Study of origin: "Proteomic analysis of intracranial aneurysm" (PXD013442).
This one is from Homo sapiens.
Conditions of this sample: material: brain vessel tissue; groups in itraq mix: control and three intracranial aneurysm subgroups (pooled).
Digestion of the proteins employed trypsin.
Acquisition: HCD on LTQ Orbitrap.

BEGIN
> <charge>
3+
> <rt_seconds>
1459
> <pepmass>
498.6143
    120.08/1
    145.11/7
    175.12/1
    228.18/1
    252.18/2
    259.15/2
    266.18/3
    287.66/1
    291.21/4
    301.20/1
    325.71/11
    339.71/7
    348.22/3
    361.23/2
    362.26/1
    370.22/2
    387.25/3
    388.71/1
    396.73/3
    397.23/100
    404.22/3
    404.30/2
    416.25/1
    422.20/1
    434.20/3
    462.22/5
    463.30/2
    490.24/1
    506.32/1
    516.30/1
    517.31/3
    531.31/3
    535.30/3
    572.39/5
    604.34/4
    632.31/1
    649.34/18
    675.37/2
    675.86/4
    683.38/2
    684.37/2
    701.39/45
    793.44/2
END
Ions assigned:
mz,ion
397.23,b4++
701.39,y6
145.11,intact tag
339.71,b3++
604.34,y5
266.18,b2++
517.31,y4
535.30,K[+144.1021]FD internal
404.22,y3
683.38,y6-H2O
259.15,b1
793.44,b4
684.37,y6-NH3
388.71,b4-NH3++
120.08,imm. F
175.12,y1
Assignment: [+144.1021]-NK[+144.1021]FDPSLTQR [secure, 99%]
PTMs: an iTRAQ 4-plex tag on the N-terminus and an iTRAQ 4-plex tag on K2 | Monoisotopic mass: 1492.8242 Da | Protein: Alpha-2-antiplasmin (SERPINF2, P08697) | Position in protein: 243-252 | Organism: Homo sapiens | Measured neutral mass: 1492.821 Da | Residues whose order the peaks leave open: T8-Q9